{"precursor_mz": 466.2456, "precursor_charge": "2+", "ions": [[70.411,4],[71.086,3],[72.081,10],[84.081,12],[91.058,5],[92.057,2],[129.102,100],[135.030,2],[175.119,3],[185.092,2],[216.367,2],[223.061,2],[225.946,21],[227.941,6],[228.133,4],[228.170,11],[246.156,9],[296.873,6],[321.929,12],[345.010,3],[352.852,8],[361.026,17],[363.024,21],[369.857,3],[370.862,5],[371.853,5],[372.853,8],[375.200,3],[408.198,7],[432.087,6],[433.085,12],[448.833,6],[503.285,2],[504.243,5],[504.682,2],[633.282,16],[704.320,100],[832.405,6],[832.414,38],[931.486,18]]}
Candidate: VKAEEEAR (prob. 99%)
Elemental formula: C38H66N12O15
Theoretical neutral mass: 930.4771 Da
Matched intensity: 46%
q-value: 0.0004
Protein match: Protein involved in gliding motility SprD (SAMN05444388_108159, A0A1M5RII7)
Species: Flavobacterium johnsoniae
Neutral mass: 930.477 Da
Stretches of unproven order: none
Ion assignments: 175.119 is y1+ | 246.156 is y2+ | 375.200 is y3+ | 504.243 is y4+ | 633.282 is y5+ | 704.320 is y6+ | 832.414 is y7+ | 228.170 is b2+ | 408.198 is y7-NH3++ | 931.486 is precursor+ | 72.081 is V immonium | 84.081 is K-NH3 immonium

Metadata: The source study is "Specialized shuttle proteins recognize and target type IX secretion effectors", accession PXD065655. The material is from Flavobacterium johnsoniae. The sample: strain: CJ1827 (streptomycin-resistant derivative of ATCC 17061); material: cell lysate; medium: Casitone Yeast Extract (CYE); extract: anti-GFP co-immunoprecipitation after DSSO cross-linking. The digesting enzyme was trypsin. Source instrument: Q Exactive Plus. Peaks come from MaxQuant's processed lists, in which most multiply charged fragments are given as 1+.